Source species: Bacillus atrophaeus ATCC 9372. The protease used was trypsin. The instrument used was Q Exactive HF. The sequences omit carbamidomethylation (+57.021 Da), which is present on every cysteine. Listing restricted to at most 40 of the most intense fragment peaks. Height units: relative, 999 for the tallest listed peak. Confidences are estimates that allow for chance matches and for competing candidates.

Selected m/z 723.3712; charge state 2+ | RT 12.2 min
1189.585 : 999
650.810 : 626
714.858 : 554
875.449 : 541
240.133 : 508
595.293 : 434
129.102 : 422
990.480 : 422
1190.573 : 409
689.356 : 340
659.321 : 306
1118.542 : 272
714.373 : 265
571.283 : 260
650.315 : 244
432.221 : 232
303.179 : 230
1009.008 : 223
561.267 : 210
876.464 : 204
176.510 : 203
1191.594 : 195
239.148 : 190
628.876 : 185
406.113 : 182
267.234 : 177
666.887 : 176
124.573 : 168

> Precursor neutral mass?
1444.728 Da, where the mass equals 2 times (m/z − 1.00728).

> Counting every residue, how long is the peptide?
13 residues in total.

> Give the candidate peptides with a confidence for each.
KQAQDSVKEEAGR
How sure: almost certain
Runners-up: nothing close

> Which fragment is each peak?
y3: 303.179
y4: 432.221
y5: 561.267
y6: 689.356
y8: 875.449
y9: 990.480
y10: 1118.542
y11: 1189.585
y11++: 595.293
y12++: 659.321
b5: 571.283
y12-H2O++: 650.315
y12-NH3++: 650.810
b2-H2O: 239.148
b2-NH3: 240.133
p-H2O++: 714.373
p-NH3++: 714.858

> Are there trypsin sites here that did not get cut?
The chain stayed uncut after K1 and K8, which makes 2.

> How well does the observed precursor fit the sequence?
theoretical_mz=723.3708; error=+0.6 ppm.

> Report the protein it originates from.
Small ribosomal subunit protein uS2 (rpsB, A0ABM5LWD6), residues 74 to 86.